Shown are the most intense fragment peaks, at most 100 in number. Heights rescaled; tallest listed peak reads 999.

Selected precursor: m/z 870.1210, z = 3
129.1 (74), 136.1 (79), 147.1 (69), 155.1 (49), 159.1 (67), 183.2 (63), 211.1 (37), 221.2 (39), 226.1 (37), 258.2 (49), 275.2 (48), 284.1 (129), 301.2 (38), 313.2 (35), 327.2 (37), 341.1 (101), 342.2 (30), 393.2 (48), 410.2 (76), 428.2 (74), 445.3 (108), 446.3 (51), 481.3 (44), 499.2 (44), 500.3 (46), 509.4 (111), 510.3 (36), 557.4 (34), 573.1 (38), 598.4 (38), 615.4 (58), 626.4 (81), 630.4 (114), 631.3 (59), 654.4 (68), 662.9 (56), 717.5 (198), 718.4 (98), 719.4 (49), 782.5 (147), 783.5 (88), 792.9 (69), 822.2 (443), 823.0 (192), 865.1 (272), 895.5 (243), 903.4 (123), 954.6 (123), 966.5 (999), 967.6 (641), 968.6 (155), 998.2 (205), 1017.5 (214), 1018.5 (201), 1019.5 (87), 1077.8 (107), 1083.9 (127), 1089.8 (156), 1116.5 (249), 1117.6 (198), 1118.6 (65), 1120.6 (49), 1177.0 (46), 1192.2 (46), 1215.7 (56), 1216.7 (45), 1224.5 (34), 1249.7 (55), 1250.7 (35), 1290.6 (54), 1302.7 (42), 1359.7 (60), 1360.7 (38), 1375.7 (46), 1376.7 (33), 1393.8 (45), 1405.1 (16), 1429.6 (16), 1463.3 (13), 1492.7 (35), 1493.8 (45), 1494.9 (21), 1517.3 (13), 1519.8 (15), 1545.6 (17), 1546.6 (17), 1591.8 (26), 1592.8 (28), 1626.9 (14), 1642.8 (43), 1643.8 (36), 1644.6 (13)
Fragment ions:
- y1, 147.1
- y2, 275.2
- y4, 445.3
- y6, 630.4
- y7, 717.5
- y8, 903.4
- y9, 1017.5
- y9²⁺, 509.4
- y10, 1116.5
- y11, 1215.7
- y12, 1302.7
- y13, 1359.7
- y16, 1642.8
- y16²⁺, 822.2
- b3, 284.1
- b6, 654.4
- b8, 782.5
- b9, 895.5
- b10, 966.5
- b12, 1120.6
- b13, 1249.7
- b15, 1393.8
- b16, 1492.7
- b17, 1591.8
- y1-H2O, 129.1
- y2-NH3, 258.2
- y4-NH3, 428.2
- b15-H2O, 1375.7
- a6, 626.4
- immonium W, 159.1
- y6+i, 631.3
- y7+i, 718.4
- b8+i, 783.5
- b10+i, 967.6
- y10+i, 1117.6
- y11+i, 1216.7
- b13+i, 1250.7
- y13+i, 1360.7
- b17+i, 1592.8
- y16+i, 1643.8
Suggested sequence: [Acetyl]-AVARVDGALAPGEGSVVNWSGQGLQK
ID confidence: firm
Modifications: acetylation on the N-terminus
Formula: C113H182N34O37
Calculated mass: 2607.3405 Da
From protein: Centrosomal protein of 97 kDa (Cep97, Q9CZ62)
Residues: 2-27
Organism: Mus musculus
Measured neutral mass: 2607.341 Da
Order not shown by the fragments: A1-A3, R4-D6, G7-A8, P11-G12, G21-Q22, G23-L24

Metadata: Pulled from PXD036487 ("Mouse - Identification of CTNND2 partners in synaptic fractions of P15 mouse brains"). Sample source (organism): Mus musculus. The study seeks binding partners of the synaptic protein CTNND2 (delta-catenin) in developing synapses. Synaptic membrane fractions from postnatal day 15 mouse brains were immunoprecipitated with an anti-CTNND2 antibody or control rabbit IgG, and the bound proteins were identified by LC-MS/MS. Experimental condition: strain: Swiss; material: brain synaptic membrane fraction; time: postnatal day 15. Digestion: trypsin. Precursors were fragmented using HCD; instrument: Orbitrap Fusion. Fragment m/z values are accurate only to about 0.5.